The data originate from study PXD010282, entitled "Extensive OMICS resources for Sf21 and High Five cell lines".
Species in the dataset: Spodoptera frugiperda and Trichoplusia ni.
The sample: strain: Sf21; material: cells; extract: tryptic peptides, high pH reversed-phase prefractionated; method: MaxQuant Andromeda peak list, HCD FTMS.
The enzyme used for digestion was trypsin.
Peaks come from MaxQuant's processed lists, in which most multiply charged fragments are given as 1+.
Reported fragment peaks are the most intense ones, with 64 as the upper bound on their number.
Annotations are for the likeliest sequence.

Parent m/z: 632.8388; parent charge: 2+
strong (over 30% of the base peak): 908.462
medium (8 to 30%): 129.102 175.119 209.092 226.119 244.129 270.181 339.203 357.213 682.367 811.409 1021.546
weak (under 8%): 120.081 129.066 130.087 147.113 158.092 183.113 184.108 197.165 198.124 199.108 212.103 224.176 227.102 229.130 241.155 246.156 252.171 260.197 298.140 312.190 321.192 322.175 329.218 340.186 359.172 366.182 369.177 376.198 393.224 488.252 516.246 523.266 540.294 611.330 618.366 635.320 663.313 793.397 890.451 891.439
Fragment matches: 175.119: y1, 246.156: y2, 393.224: y3, 540.294: y4, 611.330: y5, 682.367: y6, 811.409: y7, 908.462: y8, 1021.546: y9, 244.129: b2, 357.213: b3, 158.092: y1-NH3, 229.130: y2-NH3, 376.198: y3-NH3, 523.266: y4-NH3, 793.397: y7-H2O, 890.451: y8-H2O, 891.439: y8-NH3, 226.119: b2-H2O, 227.102: b2-NH3, 339.203: b3-H2O, 340.186: b3-NH3, 329.218: a3, 298.140: PEA internal, 366.182: AFF internal, 369.177: PEAA internal, 516.246: PEAAF internal, 663.313: PEAAFF internal, 120.081: F immonium
Best hit: DKLPEAAFFAR
Confidence: very high
Lower-ranked matches: none
Chemical formula: C59H89N15O16 | Monoisotopic mass: 1263.6612 Da | Error: +1.5 ppm | Backbone bonds with an ion: 9 of 10 | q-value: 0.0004 | Neutral mass: 1263.663 Da | Order not shown by the fragments: D1-K2